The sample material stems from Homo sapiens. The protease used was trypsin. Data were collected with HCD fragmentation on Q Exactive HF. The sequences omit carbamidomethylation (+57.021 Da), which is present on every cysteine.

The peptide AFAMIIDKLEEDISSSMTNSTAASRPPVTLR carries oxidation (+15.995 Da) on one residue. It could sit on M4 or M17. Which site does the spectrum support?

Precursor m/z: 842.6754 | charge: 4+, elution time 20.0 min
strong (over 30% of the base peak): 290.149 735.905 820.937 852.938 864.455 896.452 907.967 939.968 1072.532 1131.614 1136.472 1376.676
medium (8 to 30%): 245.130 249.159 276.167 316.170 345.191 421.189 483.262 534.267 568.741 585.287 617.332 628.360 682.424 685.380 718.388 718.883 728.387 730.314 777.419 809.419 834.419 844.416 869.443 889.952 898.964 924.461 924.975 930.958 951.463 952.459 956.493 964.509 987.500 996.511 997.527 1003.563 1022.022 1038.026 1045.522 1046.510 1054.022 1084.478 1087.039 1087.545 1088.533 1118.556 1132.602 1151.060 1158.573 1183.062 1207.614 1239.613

The site is M17, that is, AFAMIIDKLEEDISSSM(+15.99)TNSTAASRPPVTLR. Placement on M17 fits y17^2+ at 896.452, y18^2+ at 939.968 and b12 at 1376.676; placement on M4 does not.

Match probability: 99%
Assignments:
y6	682.424
y12^2+	628.360
y13^2+	685.380
y14^2+	735.905
y15^2+	809.419
y16^2+	852.938
y17^2+	896.452
y18^2+	939.968
y19^2+	996.511
y20^2+	1054.022
y21^2+	1118.556
y22^2+	1183.062
y23^2+	1239.613
y24^3+	869.443
b3	290.149
b4	421.189
b9	1003.563
b10	1132.602
b12	1376.676
y15-64^2+	777.419
y16-64^2+	820.937
y16-17^2+	844.416
y17-64^2+	864.455
y18-64^2+	907.967
y18-18^2+	930.958
y19-64^2+	964.509
y19-18^2+	987.500
y20-64^2+	1022.022
y22-64^2+	1151.060
y23-64^2+	1207.614
int(MI)	245.130
int(AMI)	316.170